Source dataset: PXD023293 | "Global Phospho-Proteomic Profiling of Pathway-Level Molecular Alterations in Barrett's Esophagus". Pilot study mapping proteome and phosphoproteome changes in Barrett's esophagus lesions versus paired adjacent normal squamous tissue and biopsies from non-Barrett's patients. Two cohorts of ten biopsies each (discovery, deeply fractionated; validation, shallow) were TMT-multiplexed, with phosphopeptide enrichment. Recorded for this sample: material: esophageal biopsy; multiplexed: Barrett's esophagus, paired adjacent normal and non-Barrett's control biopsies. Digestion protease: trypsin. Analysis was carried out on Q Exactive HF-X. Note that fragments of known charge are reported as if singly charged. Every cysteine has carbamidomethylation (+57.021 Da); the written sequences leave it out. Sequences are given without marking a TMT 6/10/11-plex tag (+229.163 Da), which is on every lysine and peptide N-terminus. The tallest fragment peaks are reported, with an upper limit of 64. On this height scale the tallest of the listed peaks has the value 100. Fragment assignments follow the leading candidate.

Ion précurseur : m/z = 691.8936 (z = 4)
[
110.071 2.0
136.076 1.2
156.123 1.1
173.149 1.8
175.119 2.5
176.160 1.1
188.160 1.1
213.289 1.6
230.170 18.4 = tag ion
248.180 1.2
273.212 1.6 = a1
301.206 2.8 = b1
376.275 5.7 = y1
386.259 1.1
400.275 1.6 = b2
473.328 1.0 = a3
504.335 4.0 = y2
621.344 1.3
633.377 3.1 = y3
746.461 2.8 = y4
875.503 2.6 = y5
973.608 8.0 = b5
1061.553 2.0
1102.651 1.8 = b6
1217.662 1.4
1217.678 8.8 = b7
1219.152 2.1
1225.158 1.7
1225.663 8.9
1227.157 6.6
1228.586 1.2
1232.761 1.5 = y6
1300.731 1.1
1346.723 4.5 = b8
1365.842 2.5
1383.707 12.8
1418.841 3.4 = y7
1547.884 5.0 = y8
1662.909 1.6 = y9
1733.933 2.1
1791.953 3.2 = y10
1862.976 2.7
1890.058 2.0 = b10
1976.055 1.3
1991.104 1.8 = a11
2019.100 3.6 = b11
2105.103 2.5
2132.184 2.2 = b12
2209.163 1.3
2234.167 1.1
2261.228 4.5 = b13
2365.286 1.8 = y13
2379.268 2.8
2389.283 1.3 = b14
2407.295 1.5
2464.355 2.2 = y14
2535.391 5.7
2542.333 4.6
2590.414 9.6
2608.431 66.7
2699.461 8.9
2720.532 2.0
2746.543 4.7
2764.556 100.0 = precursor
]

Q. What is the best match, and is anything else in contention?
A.
- AVTKDEDEWKELEQK: 0.99